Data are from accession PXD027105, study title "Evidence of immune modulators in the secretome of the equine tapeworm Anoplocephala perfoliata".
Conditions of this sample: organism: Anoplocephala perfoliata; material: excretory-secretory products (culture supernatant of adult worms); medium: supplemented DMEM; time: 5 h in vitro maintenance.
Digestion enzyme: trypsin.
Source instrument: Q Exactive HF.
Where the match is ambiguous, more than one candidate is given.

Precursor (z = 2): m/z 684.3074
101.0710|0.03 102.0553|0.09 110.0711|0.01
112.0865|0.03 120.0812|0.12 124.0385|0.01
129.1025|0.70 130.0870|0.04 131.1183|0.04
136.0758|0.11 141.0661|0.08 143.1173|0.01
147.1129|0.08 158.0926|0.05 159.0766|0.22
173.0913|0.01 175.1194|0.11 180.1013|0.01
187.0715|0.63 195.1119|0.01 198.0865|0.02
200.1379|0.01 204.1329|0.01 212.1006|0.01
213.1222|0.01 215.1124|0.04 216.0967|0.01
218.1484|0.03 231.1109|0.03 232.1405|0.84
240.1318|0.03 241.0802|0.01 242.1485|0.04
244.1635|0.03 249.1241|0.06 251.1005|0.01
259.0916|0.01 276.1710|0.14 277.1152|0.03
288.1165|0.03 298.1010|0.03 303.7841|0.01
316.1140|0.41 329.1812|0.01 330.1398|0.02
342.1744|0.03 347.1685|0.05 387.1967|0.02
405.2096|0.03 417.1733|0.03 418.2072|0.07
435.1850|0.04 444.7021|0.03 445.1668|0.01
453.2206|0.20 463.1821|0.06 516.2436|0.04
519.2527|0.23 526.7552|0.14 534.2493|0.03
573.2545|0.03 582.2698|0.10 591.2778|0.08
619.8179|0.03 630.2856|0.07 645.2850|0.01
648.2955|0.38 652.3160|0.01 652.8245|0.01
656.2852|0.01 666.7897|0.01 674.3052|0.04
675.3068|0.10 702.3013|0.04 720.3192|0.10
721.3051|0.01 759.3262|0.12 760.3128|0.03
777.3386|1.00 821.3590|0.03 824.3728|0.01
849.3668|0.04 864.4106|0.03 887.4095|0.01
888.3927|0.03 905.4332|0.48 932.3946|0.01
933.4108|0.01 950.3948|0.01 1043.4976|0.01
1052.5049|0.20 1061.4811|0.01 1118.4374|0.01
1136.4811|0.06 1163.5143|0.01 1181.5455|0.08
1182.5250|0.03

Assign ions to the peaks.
{"y1 +R": 175.1194, "y2 +G": 232.1405, "y3 +D": 347.1685, "y4 +A": 418.2072, "y5 +T": 519.2527, "y6 +E": 648.2955, "y7 +E": 777.3386, "y8 +K": 905.4332, "y8^2+": 453.2206, "y9 +F": 1052.5049, "y9^2+": 526.7552, "y10 +E": 1181.5455, "b2 +GE": 187.0715, "b3 +E": 316.1140, "b4 +F": 463.1821, "b5 +K": 591.2778, "b6 +E": 720.3192, "b7 +E": 849.3668, "b10 +TAD": 1136.4811, "y1-NH3": 158.0926, "y2-NH3": 215.1124, "y3-NH3": 330.1398, "y6-H2O": 630.2856, "y7-H2O": 759.3262, "y7-NH3": 760.3128, "y10-H2O^2+": 582.2698, "b3-H2O": 298.1010, "b8-H2O": 932.3946, "a2": 159.0766, "a3": 288.1165, "a4": 435.1850, "precursor-H2O^2+": 675.3068, "int TA": 173.0913, "int EE-H2O": 241.0802, "int EE": 259.0916, "int FK": 276.1710, "Imm-E": 102.0553, "Imm-R-NH3": 112.0865, "Imm-F": 120.0812}

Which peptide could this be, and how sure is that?
GEEFKEETADGR
Confidence in the match: very high

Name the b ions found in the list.
b2, b3, b4, b5, b6, b7 and b10.